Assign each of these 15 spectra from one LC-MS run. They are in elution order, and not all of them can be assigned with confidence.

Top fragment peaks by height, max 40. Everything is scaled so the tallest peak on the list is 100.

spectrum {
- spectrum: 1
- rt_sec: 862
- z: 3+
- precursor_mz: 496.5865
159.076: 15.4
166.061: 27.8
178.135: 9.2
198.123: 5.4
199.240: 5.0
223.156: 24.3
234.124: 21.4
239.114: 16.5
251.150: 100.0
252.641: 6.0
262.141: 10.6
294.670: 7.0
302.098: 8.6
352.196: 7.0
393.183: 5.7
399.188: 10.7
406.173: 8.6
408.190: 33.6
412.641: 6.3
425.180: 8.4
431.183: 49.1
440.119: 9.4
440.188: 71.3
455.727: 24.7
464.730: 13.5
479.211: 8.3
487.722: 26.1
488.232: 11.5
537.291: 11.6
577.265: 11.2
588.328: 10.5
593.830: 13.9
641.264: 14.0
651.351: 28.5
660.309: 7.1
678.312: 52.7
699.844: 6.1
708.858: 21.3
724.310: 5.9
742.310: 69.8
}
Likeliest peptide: unassigned

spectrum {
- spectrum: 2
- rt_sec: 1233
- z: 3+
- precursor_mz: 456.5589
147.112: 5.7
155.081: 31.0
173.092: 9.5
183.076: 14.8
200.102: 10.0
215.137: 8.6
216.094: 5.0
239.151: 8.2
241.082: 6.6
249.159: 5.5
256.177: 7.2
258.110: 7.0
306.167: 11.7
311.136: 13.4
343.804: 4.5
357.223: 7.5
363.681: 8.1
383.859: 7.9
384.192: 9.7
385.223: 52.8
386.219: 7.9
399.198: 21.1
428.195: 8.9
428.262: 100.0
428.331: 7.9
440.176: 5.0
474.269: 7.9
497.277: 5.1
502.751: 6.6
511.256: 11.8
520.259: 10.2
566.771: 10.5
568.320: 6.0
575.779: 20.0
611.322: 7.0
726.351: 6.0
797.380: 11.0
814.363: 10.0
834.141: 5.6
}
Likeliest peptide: EAQELADHAQQK
ID confidence: 85%
Fragment matches:
m/z 399.198: y7 2+
m/z 575.779: y10-NH3 2+
m/z 183.076: b2-H2O
m/z 311.136: b3-H2O
m/z 511.256: y9-H2O 2+
m/z 306.167: y5 2+
m/z 797.380: y7
m/z 520.259: y9 2+
m/z 173.092: a2
m/z 363.681: y6 2+
m/z 474.269: y4
m/z 611.322: y5
m/z 726.351: y6
m/z 147.112: y1
m/z 440.176: b4-H2O

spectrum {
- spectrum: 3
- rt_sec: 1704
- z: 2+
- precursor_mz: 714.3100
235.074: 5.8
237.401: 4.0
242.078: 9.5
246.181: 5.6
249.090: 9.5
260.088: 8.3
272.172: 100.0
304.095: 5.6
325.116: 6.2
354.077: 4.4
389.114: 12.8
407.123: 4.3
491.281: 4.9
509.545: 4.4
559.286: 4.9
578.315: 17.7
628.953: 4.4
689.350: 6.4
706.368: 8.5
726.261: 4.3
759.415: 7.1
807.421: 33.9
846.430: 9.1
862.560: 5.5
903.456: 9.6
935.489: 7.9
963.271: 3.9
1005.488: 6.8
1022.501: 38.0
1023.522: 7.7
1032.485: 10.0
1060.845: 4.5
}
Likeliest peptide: M[Oxidation]TM[Oxidation]EGSTVTADPR
ID confidence: 90%
Fragment matches:
m/z 272.172: y2
m/z 1032.485: y10
m/z 903.456: y9
m/z 249.090: b2
m/z 846.430: y8
m/z 559.286: y5

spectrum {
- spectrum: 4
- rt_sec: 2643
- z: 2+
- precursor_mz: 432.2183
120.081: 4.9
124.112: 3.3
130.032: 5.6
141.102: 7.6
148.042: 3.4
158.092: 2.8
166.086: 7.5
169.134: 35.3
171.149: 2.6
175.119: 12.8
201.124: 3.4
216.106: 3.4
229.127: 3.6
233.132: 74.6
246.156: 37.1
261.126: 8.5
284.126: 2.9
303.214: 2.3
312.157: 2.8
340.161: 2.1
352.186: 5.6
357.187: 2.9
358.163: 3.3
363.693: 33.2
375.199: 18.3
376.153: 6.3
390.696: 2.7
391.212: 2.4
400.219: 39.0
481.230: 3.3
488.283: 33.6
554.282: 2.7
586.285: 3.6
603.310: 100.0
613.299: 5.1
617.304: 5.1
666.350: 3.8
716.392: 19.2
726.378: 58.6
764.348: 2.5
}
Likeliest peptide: M[Oxidation]IDLEAR
ID confidence: 98%
Fragment matches:
m/z 603.310: y5
m/z 233.132: a2
m/z 400.219: precursor-CH4SO 2+
m/z 246.156: y2
m/z 488.283: y4
m/z 716.392: y6
m/z 375.199: y3
m/z 175.119: y1
m/z 261.126: b2
m/z 376.153: b3
m/z 586.285: y5-NH3
m/z 229.127: y2-NH3
m/z 358.163: int(DLE)
m/z 357.187: y3-H2O
m/z 312.157: b3-CH4SO
m/z 158.092: y1-NH3
m/z 554.282: b5-CH4SO

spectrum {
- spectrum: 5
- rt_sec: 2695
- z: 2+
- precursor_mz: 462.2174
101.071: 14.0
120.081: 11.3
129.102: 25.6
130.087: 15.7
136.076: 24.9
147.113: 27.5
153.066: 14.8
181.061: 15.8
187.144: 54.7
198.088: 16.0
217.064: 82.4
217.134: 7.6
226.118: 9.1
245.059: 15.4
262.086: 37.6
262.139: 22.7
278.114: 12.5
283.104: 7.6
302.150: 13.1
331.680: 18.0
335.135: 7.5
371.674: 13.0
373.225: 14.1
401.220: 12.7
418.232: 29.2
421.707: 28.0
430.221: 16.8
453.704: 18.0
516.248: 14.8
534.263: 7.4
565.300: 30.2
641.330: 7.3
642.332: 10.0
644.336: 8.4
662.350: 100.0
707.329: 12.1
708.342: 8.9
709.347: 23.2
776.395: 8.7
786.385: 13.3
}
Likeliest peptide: M[Oxidation]NPFGVDK
ID confidence: 98%
Fragment matches:
m/z 662.350: y6
m/z 262.086: b2
m/z 565.300: y5
m/z 418.232: y4
m/z 147.113: y1
m/z 129.102: y1-H2O
m/z 262.139: y2
m/z 331.680: y6 2+
m/z 453.704: precursor-NH3 2+
m/z 430.221: precursor-CH4SO 2+
m/z 198.088: b2-CH4SO
m/z 130.087: y1-NH3
m/z 245.059: b2-NH3
m/z 516.248: int(PFGVD)
m/z 302.150: int(PFG)
m/z 401.220: int(PFGV)
m/z 120.081: F immonium
m/z 776.395: y7
m/z 644.336: y6-H2O

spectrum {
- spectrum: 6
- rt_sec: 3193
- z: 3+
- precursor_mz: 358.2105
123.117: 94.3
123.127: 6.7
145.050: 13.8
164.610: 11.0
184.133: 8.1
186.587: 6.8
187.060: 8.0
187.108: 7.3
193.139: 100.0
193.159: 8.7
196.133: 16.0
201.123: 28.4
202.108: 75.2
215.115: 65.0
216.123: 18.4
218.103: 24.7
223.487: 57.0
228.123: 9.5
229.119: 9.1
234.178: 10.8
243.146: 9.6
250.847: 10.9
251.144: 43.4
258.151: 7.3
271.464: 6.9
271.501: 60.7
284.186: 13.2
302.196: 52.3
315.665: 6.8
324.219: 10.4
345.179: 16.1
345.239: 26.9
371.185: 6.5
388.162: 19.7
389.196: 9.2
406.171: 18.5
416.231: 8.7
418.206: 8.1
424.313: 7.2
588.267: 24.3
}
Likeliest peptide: no confident match

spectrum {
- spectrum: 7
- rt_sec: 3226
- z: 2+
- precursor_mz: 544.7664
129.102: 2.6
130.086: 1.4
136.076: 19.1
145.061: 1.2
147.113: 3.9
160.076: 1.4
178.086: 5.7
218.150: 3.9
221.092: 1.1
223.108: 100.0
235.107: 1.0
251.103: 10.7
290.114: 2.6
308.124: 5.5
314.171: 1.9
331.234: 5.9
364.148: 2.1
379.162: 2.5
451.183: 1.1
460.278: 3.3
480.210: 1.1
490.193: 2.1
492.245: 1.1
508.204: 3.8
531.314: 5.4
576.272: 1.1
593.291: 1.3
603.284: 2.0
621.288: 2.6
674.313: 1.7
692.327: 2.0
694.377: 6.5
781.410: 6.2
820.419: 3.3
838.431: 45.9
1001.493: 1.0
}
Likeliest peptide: SYGSYAELAK
ID confidence: 99%
Fragment matches:
m/z 223.108: a2
m/z 838.431: y8
m/z 136.076: Y immonium
m/z 251.103: b2
m/z 694.377: y6
m/z 781.410: y7
m/z 331.234: y3
m/z 308.124: b3
m/z 531.314: y5
m/z 218.150: y2
m/z 147.113: y1
m/z 460.278: y4
m/z 820.419: y8-H2O
m/z 290.114: b3-H2O
m/z 129.102: y1-H2O
m/z 379.162: int(GSYA)
m/z 364.148: int(YAE)
m/z 314.171: int(AEL)
m/z 130.086: y1-NH3
m/z 145.061: int(GS)
m/z 221.092: int(YG)
m/z 492.245: y9-H2O 2+
m/z 451.183: int(SYAE)
m/z 235.107: int(YA)
m/z 1001.493: y9

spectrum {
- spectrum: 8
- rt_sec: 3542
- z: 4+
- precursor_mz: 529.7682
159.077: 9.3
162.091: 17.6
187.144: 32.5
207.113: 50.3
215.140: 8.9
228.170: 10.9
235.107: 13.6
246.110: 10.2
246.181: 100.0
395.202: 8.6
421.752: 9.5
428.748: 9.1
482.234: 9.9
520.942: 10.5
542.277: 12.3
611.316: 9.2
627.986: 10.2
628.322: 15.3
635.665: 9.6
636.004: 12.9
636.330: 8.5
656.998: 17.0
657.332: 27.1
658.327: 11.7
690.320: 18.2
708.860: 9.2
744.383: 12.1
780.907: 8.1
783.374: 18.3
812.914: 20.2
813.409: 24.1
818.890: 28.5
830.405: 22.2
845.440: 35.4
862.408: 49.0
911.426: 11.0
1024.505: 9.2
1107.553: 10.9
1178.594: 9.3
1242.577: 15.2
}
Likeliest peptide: FSASVHAM[Oxidation]LGNELRPEDVK
ID confidence: 90%
Fragment matches:
m/z 246.181: y2
m/z 207.113: a2
m/z 657.332: y18 3+ M+1
m/z 813.409: y14 2+ M+1
m/z 812.914: y14 2+
m/z 783.374: b8-CH4SO
m/z 656.998: y18 3+
m/z 628.322: y17 3+ M+1
m/z 235.107: b2
m/z 542.277: y14 3+
m/z 744.383: y13 2+
m/z 228.170: y2-H2O
m/z 246.110: int(SAS)
m/z 627.986: y17 3+
m/z 159.077: int(SA)
m/z 708.860: y12 2+
m/z 428.748: y7 2+
m/z 395.202: int(ASVH)
m/z 780.907: y14-CH4SO 2+

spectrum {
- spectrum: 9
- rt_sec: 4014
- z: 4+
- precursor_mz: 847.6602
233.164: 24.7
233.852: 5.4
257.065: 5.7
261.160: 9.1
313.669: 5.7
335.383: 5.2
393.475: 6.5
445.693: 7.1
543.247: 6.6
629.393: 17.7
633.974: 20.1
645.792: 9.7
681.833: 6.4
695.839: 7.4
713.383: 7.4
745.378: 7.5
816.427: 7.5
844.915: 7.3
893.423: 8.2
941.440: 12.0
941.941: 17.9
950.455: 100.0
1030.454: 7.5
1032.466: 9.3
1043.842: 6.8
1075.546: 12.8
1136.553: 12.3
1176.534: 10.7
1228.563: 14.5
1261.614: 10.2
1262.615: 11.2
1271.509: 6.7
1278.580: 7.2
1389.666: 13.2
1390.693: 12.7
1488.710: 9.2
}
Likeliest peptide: IFGEDDVKQEEVVPNGGANGAGETSEEPLSGKK
ID confidence: 90%
Fragment matches:
m/z 950.455: y20 2+
m/z 233.164: a2
m/z 633.974: y20 3+
m/z 941.941: y20-NH3 2+
m/z 629.393: y6
m/z 1389.666: b12
m/z 1075.546: y10
m/z 941.440: y20-H2O 2+
m/z 1262.615: y12 M+1
m/z 1261.614: y12
m/z 645.792: b11 2+
m/z 1488.710: b13
m/z 261.160: b2
m/z 893.423: y19-NH3 2+
m/z 844.915: y18 2+

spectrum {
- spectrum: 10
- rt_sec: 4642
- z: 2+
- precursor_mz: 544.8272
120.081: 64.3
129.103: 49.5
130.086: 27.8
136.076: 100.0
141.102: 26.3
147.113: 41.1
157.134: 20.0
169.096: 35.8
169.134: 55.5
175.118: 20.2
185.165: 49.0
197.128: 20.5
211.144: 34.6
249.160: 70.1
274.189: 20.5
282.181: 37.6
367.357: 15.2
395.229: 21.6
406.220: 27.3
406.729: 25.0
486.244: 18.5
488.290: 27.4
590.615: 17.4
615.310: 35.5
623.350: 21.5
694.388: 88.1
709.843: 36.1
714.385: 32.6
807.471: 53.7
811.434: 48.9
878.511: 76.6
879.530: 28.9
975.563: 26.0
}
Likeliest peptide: LPAIAATIYR
ID confidence: 95%
Fragment matches:
m/z 136.076: Y immonium
m/z 694.388: y6
m/z 878.511: y8
m/z 807.471: y7
m/z 282.181: b3
m/z 211.144: b2
m/z 488.290: y9 2+
m/z 975.563: y9
m/z 623.350: y5
m/z 175.118: y1

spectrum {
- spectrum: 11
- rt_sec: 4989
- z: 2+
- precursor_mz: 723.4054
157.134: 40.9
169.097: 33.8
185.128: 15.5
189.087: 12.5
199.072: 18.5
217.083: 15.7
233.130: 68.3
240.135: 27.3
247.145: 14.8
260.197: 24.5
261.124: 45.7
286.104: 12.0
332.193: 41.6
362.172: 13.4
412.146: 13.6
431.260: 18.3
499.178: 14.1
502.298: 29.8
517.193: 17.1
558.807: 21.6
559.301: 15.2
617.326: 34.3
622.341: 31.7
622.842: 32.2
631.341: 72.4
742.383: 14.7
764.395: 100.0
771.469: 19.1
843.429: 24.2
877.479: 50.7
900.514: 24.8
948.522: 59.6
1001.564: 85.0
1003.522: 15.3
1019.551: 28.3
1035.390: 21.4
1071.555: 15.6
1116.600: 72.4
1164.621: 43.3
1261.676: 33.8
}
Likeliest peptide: ALPYTENGGLAVLK
ID confidence: 90%
Fragment matches:
m/z 1001.564: y10
m/z 631.341: y12 2+
m/z 1164.621: y11
m/z 157.134: a2
m/z 1261.676: y12
m/z 622.842: y12-H2O 2+ M+1
m/z 622.341: y12-H2O 2+
m/z 900.514: y9
m/z 260.197: y2
m/z 771.469: y8
m/z 185.128: b2
m/z 362.172: int(PYT)

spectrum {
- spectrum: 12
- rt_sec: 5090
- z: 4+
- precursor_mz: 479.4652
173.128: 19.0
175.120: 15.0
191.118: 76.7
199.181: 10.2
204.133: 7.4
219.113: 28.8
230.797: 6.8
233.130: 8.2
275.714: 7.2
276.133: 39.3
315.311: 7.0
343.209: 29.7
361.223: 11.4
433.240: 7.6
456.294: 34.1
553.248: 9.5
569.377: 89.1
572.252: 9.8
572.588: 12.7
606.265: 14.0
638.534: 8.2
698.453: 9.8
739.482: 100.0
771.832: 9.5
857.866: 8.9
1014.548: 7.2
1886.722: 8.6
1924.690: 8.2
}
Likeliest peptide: unknown

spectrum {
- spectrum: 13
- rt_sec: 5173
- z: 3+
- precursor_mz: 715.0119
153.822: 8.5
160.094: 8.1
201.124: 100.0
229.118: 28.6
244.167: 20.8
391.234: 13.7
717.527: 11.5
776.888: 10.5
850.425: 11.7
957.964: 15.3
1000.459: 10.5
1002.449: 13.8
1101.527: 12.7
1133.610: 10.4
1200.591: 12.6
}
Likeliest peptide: DLTDEQIQVVHEETDFPK
ID confidence: 90%
Fragment matches:
m/z 201.124: a2
m/z 229.118: b2
m/z 244.167: y2
m/z 957.964: y16 2+
m/z 1002.449: y8
m/z 391.234: y3
m/z 1101.527: y9
m/z 1200.591: y10
m/z 776.888: y13-NH3 2+

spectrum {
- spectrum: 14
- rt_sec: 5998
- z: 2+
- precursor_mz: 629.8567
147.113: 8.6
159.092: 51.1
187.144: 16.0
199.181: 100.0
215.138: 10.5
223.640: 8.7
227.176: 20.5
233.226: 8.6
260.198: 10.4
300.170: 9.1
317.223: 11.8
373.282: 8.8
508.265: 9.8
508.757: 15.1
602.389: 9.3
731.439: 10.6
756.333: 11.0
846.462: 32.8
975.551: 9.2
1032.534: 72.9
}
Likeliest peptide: LIWDETQLLK
ID confidence: 99%
Fragment matches:
m/z 199.181: a2
m/z 1032.534: y8
m/z 159.092: W immonium
m/z 846.462: y7
m/z 227.176: b2
m/z 731.439: y6
m/z 260.198: y2
m/z 508.265: y8-NH3 2+
m/z 602.389: y5
m/z 300.170: int(IW)
m/z 373.282: y3
m/z 147.113: y1

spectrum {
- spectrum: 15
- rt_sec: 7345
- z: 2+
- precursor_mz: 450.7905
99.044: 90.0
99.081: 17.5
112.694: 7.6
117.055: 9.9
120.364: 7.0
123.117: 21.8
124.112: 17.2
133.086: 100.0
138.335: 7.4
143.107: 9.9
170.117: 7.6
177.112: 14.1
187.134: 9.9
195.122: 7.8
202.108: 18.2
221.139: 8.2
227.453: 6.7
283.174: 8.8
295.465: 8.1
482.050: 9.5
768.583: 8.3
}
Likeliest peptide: unknown

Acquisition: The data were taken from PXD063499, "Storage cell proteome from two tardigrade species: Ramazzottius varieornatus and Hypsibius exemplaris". Species listed for the study: Ramazzottius varieornatus and Hypsibius exemplaris. Two tardigrade species with different desiccation tolerance were compared by proteomics of their isolated storage cells, aiming to identify protein differences that could explain the tolerance disparity. Storage cells were isolated from starved adult animals of each species. Recorded for this sample: material: storage cells; treatment: starved 48 h. Protein digestion was performed with trypsin. Acquisition details: instrument Orbitrap Exploris 480, fragmentation HCD.